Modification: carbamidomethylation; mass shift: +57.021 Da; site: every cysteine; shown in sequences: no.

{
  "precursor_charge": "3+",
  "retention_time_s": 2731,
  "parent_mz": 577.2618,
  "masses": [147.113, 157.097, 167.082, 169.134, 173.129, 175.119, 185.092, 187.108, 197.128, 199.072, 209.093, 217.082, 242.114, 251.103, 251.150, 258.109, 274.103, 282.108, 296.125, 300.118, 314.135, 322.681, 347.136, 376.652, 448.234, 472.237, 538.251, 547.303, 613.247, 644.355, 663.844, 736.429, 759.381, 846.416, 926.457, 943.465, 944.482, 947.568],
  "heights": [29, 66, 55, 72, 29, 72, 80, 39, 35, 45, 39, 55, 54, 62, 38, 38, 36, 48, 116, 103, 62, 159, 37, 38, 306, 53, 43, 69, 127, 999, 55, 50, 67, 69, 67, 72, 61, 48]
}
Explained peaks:
* 157.097 = internal-PS-CO
* 167.082 = internal-PS-H2O
* 169.134 = internal-PV-CO
* 175.119 = y1
* 185.092 = internal-PS
* 197.128 = internal-PV
* 199.072 = internal-ES-H2O
* 217.082 = internal-ES
* 258.109 = b3
* 274.103 = internal-GES
* 282.108 = internal-PSD-H2O
* 296.125 = internal-SEP-H2O
* 300.118 = internal-PSD
* 314.135 = internal-SEP
* 322.681 = y5++
* 448.234 = y3
* 472.237 = y8++
* 547.303 = y4
* 613.247 = internal-PSEPSD
* 644.355 = y5
* 759.381 = y6
* 846.416 = y7
* 943.465 = y8
Sequence: AGESEPSEPSDPVLCR
Posterior probability: 0.99
Other candidates: none
Elemental formula: C70H112N20O29S
Precursor mass error: +0.6 ppm
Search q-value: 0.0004
Source protein: Titin (Ttn, A2ASS6)
Location: 15852-15867
Organism: Mus musculus
Observed mass: 1728.764 Da
Order not fixed by the main ion series: A1-E3, S4-E8, L14-C15

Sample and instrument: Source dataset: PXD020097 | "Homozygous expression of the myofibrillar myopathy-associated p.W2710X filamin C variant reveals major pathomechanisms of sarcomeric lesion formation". Species: Mus musculus. Experimental condition: material: soleus muscle fiber sarcoplasm, laser-microdissected; extract: tryptic digest. Proteins were proteolysed with trypsin. MS instrument: Q Exactive.